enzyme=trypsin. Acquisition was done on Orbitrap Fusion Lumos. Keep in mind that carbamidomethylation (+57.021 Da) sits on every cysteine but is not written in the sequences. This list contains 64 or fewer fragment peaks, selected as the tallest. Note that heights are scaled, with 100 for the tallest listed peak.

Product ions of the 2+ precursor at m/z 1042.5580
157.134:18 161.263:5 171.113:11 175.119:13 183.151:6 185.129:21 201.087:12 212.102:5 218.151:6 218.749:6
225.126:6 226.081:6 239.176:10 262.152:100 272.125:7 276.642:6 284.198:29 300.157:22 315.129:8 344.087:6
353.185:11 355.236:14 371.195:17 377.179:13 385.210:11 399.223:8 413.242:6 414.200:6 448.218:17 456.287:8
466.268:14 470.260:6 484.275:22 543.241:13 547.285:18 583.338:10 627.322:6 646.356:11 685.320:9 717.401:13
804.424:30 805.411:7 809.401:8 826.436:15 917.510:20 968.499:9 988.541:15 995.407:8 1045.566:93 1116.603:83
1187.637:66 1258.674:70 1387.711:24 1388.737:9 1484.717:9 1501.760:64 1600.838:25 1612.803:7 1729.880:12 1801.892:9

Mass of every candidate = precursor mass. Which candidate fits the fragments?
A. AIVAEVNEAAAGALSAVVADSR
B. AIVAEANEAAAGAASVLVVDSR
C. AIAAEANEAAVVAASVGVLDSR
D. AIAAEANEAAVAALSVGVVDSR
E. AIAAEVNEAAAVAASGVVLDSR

A fits best. The number of matched b and y ions is 25 for A, 9 for B, 5 for C, 4 for D and 4 for E.

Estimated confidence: near certain, 99%
Labelled peaks:
  157.134 a2
  171.113 internal-VA
  175.119 y1
  185.129 b2
  201.087 internal-AE
  262.152 y2
  272.125 internal-EAA
  284.198 b3
  300.157 internal-VAE
  315.129 internal-NEA
  355.236 b4
  377.179 y3
  385.210 internal-VVAD
  399.223 internal-VAEV
  413.242 internal-IVAE
  414.200 internal-AEVN
  448.218 y4
  456.287 a5
  466.268 b5-H2O
  484.275 b5
  547.285 y5
  583.338 b6
  646.356 y6
  717.401 y7
  804.424 y8
  809.401 b8-NH3
  826.436 b8
  917.510 y9
  968.499 b10
  988.541 y10
  1045.566 y11
  1116.603 y12
  1187.637 y13
  1258.674 y14
  1387.711 y15
  1484.717 y16-NH3
  1501.760 y16
  1600.838 y17
  1729.880 y18